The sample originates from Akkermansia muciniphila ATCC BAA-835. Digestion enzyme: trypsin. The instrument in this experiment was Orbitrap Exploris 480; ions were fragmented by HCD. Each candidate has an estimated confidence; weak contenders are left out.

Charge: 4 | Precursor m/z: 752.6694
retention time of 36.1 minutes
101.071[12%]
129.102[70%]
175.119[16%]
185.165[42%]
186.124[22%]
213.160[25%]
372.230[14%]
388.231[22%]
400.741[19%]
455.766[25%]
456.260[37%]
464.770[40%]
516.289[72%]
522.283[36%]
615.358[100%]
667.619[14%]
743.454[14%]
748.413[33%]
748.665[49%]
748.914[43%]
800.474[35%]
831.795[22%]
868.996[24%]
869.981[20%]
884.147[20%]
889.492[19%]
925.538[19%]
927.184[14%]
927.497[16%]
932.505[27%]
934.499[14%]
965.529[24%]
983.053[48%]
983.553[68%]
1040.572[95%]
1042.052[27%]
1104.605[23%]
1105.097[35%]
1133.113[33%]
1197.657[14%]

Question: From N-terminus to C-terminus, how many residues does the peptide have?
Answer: A total of 25 residues.

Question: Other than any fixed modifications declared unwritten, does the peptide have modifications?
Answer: Nope.

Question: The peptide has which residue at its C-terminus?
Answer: Arginine, R.

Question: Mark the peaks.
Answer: 615.358 (y5) | 1040.572 (b17 2+) | 516.289 (y4) | 983.553 (b16 2+ isotope) | 748.665 (parent-NH3 4+ isotope) | 983.053 (b16 2+) | 748.914 (parent-NH3 4+ 2nd isotope) | 185.165 (a2) | 464.770 (y8 2+) | 456.260 (y8-NH3 2+) | 522.283 (y9 2+) | 800.474 (y7) | 1133.113 (b19 2+) | 748.413 (parent-NH3 4+) | 932.505 (y23 3+) | 213.160 (b2) | 868.996 (b14 2+) | 965.529 (y24 3+) | 1104.605 (b18 2+) | 388.231 (y3) | 186.124 (internal GK) | 889.492 (y22 3+) | 925.538 (b15 2+) | 400.741 (y7 2+) | 175.119 (y1) | 372.230 (y6 2+) | 743.454 (y6) | 101.071 (imm Q)

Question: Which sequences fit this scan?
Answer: IVEPERTILFRVPWIDDQGKVQVNR
Probability correct: 99%